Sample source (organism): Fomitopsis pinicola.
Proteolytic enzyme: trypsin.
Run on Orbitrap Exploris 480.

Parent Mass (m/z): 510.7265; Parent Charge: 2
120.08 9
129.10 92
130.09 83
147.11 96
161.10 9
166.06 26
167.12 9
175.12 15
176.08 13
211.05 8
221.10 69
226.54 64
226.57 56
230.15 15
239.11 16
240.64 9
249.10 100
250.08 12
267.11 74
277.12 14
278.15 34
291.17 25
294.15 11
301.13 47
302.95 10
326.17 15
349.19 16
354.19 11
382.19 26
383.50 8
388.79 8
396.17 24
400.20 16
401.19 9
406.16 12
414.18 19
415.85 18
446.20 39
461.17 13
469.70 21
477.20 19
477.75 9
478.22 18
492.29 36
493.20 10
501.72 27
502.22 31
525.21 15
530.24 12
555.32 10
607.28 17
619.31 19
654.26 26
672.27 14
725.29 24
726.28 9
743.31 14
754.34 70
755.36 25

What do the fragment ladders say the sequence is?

The 2+ precursor ion, m/z 510.7265, has neutral mass 1019.438 Da.

Beginning at water plus a proton (19.018), read the y ions from the C-terminus:
y1 147.11: +128.09 = K
y2 278.15: +131.04 = M
y3 349.19: +71.04 = A
y5 607.28: +258.09 = a mass that would fit E + E
y6 754.34: +147.06 = F
Taking the last y ion from MH+ leaves 266.11 = a gap, perhaps E + H

b series from the N-terminal end, starting value H+ (1.007):
b2 267.11: +266.10 = a gap, perhaps E + H
b3 414.18: +147.07 = F
b5 672.27: +258.09 = a mass that would fit E + E
b6 743.31: +71.04 = A
Last b ion to whole peptide (MH+, less water): 259.13 = a gap, perhaps K + M

What the steps support is (266.10 Da)F(258.09 Da)AMK; they leave the rest open.

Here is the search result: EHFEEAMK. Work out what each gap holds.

EH weighs 266.102, for the gap of 266.10.
EE weighs 258.085, for the gap of 258.09.
Whole peptide: calculated 1019.438 Da, measured 1019.438.

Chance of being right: 99%
Fragment matches: [(147.11, "y1"), (278.15, "y2"), (349.19, "y3"), (607.28, "y5"), (754.34, "y6"), (446.20, "y7^2"), (267.11, "b2"), (414.18, "b3"), (672.27, "b5"), (743.31, "b6"), (129.10, "y1-H2O"), (130.09, "y1-NH3"), (249.10, "b2-H2O"), (396.17, "b3-H2O"), (525.21, "b4-H2O"), (654.26, "b5-H2O"), (725.29, "b6-H2O"), (239.11, "a2"), (501.72, "precursor-H2O^2"), (277.12, "int(FE)"), (406.16, "int(FEE)"), (477.20, "int(FEEA)"), (120.08, "imm(F)"), (502.22, "precursor-H2O^2 isotope")]